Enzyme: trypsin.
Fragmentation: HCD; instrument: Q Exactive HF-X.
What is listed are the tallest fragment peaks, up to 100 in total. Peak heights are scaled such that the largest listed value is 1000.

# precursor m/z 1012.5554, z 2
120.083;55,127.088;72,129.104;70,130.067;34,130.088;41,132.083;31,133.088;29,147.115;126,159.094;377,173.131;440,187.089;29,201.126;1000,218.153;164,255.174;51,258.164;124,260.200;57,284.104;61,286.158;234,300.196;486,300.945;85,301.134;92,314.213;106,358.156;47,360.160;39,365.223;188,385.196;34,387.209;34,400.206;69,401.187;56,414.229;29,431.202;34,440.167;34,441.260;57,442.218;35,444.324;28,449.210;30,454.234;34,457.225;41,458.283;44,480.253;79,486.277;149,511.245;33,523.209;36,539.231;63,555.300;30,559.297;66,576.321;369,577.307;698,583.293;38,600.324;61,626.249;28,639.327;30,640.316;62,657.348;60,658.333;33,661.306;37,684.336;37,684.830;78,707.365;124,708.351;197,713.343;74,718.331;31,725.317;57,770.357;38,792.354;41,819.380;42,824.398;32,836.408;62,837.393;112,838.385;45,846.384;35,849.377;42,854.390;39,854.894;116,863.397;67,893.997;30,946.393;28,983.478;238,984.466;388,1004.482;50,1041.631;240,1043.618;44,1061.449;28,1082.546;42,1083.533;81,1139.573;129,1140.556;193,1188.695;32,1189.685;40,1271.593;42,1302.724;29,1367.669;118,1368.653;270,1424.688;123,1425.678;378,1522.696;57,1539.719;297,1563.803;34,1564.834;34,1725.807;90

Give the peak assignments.
147.115 y1, 260.200 y2, 444.324 y4, 1041.631 y10, 1188.695 y11, 201.126 b2, 314.213 b3, 836.408 b8, 983.478 b9, 129.104 y1-H2O, 130.088 y1-NH3, 819.380 b8-NH3, 173.131 a2, 120.083 imm F

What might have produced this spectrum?
SIIFGGM[Oxidation]NFPMALNAAILK
Reliability: 99%
Further peaks fit a co-eluting peptide: TVVWNGPMGVFEMPNFAK (2+, m/z 1012.51): 218.153 y2, 300.196 b3, 365.223 y3, 486.277 b4, 576.321 y5, 600.324 b5, 657.348 b6, 707.365 y6, 1082.546 y9, 1139.573 y10, 1367.669 y12, 1424.688 y13